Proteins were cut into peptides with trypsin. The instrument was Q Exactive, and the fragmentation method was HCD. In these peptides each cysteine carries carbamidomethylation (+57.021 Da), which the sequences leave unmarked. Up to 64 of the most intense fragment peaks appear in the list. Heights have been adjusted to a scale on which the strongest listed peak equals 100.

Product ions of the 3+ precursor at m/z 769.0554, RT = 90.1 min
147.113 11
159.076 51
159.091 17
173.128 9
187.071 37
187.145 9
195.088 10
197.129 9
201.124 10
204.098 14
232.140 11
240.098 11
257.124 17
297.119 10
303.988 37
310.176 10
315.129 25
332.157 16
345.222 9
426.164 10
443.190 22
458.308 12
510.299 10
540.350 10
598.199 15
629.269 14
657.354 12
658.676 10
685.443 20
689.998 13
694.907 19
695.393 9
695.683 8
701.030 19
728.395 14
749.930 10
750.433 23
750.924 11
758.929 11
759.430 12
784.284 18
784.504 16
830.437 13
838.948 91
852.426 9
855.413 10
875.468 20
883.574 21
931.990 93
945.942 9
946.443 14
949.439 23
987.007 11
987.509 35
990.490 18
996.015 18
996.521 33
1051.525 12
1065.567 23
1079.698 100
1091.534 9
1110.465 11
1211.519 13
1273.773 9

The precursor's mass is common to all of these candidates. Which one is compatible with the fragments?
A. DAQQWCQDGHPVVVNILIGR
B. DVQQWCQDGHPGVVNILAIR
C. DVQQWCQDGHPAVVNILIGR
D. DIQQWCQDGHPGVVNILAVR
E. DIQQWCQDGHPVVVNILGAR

A; DAQQWCQDGHPVVVNILIGR. The number of matched b and y ions is 18 for A, 0 for B, 6 for C, 5 for D and 0 for E.

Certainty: 0.99
Ion assignments: a2 at 159.076, W immonium at 159.091, b2 at 187.071, internal GH at 195.088, internal PV at 197.129, y2 at 232.140, internal QQ at 257.124, b3-H2O at 297.119, b3 at 315.129, y3 at 345.222, b4-NH3 at 426.164, b4 at 443.190, y4 at 458.308, y10^2 at 540.350, b5 at 629.269, y6 at 685.443, y13^2 at 694.907, y14-H2O^2 at 749.930, y14^2 at 758.929, y14^2 M+1 at 759.430, y7 at 784.504, y15-NH3^2 at 830.437, y15^2 at 838.948, y8 at 883.574, y16^2 at 931.990, y17-H2O^2 at 987.007, y17-NH3^2 at 987.509, y17^2 at 996.015, y17^2 M+1 at 996.521, y18-NH3^2 at 1051.525, y10 at 1079.698, y12 at 1273.773
Likely also present: GTSVDGHSLASSNTDFAFSLYK (3+), giving y1 at 147.113, y2 at 310.176, y6 at 728.395, y7 at 875.468, y8 at 990.490, y9 at 1091.534